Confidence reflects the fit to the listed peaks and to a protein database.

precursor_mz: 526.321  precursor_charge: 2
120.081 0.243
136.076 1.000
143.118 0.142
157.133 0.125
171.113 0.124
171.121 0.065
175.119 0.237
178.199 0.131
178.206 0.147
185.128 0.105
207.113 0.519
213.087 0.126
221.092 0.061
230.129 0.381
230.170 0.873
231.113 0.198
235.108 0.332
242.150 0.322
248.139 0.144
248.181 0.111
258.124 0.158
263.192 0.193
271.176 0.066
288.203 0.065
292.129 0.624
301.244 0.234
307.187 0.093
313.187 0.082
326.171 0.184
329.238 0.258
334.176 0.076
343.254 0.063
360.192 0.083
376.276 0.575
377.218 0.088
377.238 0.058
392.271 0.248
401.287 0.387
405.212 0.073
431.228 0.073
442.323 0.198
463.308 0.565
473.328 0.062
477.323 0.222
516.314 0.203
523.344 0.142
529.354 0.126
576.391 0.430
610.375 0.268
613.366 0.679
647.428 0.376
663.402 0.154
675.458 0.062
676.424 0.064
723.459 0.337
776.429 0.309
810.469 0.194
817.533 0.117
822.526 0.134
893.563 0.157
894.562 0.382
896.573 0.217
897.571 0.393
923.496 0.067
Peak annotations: {"136.076": "imm(Y)", "230.170": "cleaved tag", "292.129": "b2", "313.187": "int QIA", "376.276": "y1", "377.218": "a3", "405.212": "b3", "477.323": "y2", "576.391": "y3", "647.428": "y4"}
First choice: YQIAVTK(+229.16), 95%
Mods: a TMT 6/10/11-plex tag on K7; Formula: C46[13C]4H83N10[15N]O13; Calculated mass: 1050.6276 Da; Backbone bonds with an ion: 5 of 6; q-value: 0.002; Precursor neutral mass: 1050.627 Da

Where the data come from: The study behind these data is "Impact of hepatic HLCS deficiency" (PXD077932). Organism: Mus musculus. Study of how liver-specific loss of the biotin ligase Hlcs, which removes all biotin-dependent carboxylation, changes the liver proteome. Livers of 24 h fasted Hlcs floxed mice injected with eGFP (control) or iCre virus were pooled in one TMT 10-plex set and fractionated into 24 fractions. Sample conditions: run type: fraction series; material: liver; genotype: Hlcs floxed; time: 24 h fasted; tmt mix: eGFP-injected control and iCre-injected Hlcs liver knockout; fraction: 24. Digest: trypsin. Spectra from Orbitrap Fusion Lumos, fragmentation method HCD.